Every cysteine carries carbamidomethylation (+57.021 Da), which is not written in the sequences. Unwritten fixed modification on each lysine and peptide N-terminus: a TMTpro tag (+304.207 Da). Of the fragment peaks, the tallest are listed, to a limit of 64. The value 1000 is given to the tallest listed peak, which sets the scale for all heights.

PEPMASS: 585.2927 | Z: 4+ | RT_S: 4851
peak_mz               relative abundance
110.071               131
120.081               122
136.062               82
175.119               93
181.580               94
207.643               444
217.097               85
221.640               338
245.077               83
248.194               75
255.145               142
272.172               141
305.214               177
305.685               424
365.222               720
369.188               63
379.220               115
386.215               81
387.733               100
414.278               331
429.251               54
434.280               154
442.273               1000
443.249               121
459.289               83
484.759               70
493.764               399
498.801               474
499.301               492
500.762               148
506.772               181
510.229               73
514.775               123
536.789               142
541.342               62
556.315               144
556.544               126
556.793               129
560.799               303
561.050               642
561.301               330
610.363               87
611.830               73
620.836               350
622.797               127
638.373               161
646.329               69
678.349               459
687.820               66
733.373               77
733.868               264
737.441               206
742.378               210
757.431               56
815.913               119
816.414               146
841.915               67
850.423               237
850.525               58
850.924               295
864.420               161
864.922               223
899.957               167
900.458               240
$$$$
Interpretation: HVS[Phospho]FQDEDEIVRINPR [firm, 99%]
PTMs: phosphorylation on S3 | Chemical formula: C92[13C]7H158N27[15N]2O34P | Matched intensity: 73% | Bonds covered: 13 of 15 | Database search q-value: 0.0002 | Observed mass: 2337.142 Da
Marked peaks: 175.119 = y1, 272.172 = y2, 386.215 = y3, 499.301 = y4, 434.280 = y7^2, 498.801 = y8^2, 556.315 = y9^2, 620.836 = y10^2, 678.349 = y11^2, 742.378 = y12^2, 815.913 = y13^2, 442.273 = b1, 221.640 = b1^2, 541.342 = b2, 255.145 = y2-17, 369.188 = y3-17, 638.373 = y5-17, 737.441 = y6-17, 850.525 = y7-17, 611.830 = y10-18^2, 733.373 = y12-18^2, 733.868 = y12-17^2, 850.423 = y14-98^2, 899.957 = y15-98^2, 610.363 = b3-98, 305.685 = b3-98^2, 757.431 = b4-98, 379.220 = b4-98^2, 443.249 = b5-98^2, 500.762 = b6-98^2, 622.797 = b8-98^2, 414.278 = a1, 560.799 = precursor-98^4, 245.077 = internal DE, 110.071 = imm H, 120.081 = imm F, 305.214 = cleaved tag, 561.050 = precursor-98^4 M+1, 561.301 = precursor-98^4 M+2, 816.414 = y13^2 M+1, 850.924 = y14-98^2 M+1, 900.458 = y15-98^2 M+1

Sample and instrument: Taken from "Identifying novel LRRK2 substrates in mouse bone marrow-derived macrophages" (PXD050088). Biological source: Mus musculus. Sample details: material: bone marrow-derived macrophages. Proteins were cut into peptides with trypsin. Peptides were fragmented with HCD and the spectra were recorded on Orbitrap Eclipse.